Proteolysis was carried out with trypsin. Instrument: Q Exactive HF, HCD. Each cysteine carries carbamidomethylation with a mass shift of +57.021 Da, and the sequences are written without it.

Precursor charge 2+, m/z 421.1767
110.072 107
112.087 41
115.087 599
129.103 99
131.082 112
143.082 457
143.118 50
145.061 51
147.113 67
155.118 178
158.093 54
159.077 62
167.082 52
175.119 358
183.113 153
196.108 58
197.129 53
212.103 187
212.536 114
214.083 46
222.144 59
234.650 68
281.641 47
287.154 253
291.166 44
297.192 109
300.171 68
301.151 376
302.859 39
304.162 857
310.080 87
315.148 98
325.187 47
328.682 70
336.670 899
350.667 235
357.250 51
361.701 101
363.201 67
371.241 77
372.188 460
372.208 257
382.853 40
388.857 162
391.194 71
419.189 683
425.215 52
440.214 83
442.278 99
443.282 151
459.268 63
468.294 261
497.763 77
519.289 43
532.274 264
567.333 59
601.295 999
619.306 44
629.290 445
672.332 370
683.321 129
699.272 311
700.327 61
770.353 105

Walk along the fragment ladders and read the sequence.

At charge 2+, a precursor m/z of 421.1767 gives a neutral mass of 840.339 Da.

From a start of water plus a proton (19.018), the y ions read from the C-terminal end:
y1 175.119: +156.101 = R
y2 304.162: +129.043 = E
y3 419.189: +115.027 = D
y4 532.274: +113.085 = L/I
y5 699.272: +166.998 = S(+79.97)
Subtracting the last y ion from MH+: 142.07 = tentatively A + A

The b ladder begins at 1.007 (a proton) and is read from the N-terminus:
b2 143.082: +142.075 = tentatively A + A
b3 310.080: +166.998 = S(+79.97)

From these steps alone: {142.075}S(+79.97)LDER. L is written for L/I.

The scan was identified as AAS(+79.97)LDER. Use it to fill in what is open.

142.075: AA, 142.074 by calculation
The whole peptide comes to 840.338 Da, against 840.339 measured.

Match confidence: 99%
Peaks accounted for: 601.295 -> y5-H3PO4, 336.670 -> y6-H3PO4²⁺, 304.162 -> y2, 419.189 -> y3, 115.087 -> a2, 372.188 -> p-H3PO4²⁺, 143.082 -> b2, 301.151 -> y5-H3PO4²⁺, 672.332 -> y6-H3PO4, 175.119 -> y1, 699.272 -> y5, 532.274 -> y4, 212.103 -> b3-H3PO4, 310.080 -> b3, 440.214 -> b5-H3PO4, 158.093 -> y1-NH3, 325.187 -> b4-H3PO4, 112.087 -> immonium R-NH3